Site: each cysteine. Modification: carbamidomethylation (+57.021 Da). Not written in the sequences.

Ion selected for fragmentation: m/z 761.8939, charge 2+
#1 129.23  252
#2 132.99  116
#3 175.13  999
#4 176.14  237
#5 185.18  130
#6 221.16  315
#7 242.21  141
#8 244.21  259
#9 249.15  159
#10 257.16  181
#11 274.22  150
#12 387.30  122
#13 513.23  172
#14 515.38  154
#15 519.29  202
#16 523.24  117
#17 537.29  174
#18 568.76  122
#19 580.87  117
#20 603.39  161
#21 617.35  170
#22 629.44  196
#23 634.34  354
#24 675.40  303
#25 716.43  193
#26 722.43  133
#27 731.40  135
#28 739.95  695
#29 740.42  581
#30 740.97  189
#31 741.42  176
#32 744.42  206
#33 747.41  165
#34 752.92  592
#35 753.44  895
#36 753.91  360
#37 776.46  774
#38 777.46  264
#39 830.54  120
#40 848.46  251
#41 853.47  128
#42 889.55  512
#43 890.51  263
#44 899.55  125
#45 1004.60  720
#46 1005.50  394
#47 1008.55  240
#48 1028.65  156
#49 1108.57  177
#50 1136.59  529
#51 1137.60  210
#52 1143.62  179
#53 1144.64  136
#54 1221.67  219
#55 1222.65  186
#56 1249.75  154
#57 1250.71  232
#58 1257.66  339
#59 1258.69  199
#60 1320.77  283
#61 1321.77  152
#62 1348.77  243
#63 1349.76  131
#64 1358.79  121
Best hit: FTNRDITCQIVR [near certain, 99%]
PTMs: only the fixed ones
Chemical formula: C64H107N21O20S
Theoretical neutral mass: 1521.7722 Da
Mass error: +0.7 ppm
Cleavages seen: 10 of 11
From protein: Large ribosomal subunit protein uL18 C-terminal eukaryotes domain-containing protein (CHLRE_14g621450v5, A8HP55)
Location: 55-66
Measured neutral mass: 1521.773 Da
Order taken from the database: F1-T2
Explained peaks:
175.13: y1
274.22: y2
387.30: y3
515.38: y4
675.40: y5
776.46: y6
889.55: y7
1004.60: y8
580.87: y9++
249.15: b2
519.29: b4
634.34: b5
747.41: b6
848.46: b7
1008.55: b8
1136.59: b9
1249.75: b10
1348.77: b11
257.16: y2-NH3
1143.62: y9-NH3
1257.66: y10-NH3
617.35: b5-NH3
830.54: b7-H2O
221.16: a2
1108.57: a9
1221.67: a10
1320.77: a11
752.92: prec-H2O++
777.46: y6 isotope
890.51: y7 isotope
1005.50: y8 isotope
1137.60: b9 isotope
1144.64: y9-NH3 isotope
1258.69: y10-NH3 isotope
1349.76: b11 isotope

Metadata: Biological source: Chlamydomonas reinhardtii. Experimental condition: material: cells; genotype: expressing Venus-3xFLAG-tagged chloroplast protein; treatment: anti-FLAG affinity purification; medium: TP medium, air bubbling, 150 umol photons m-2 s-1 light; extract: FLAG pull-down eluate, in-gel tryptic digest. The digesting enzyme was trypsin. Mass spectrometer: Orbitrap Fusion Lumos. Fragment m/z values are accurate only to about 0.5.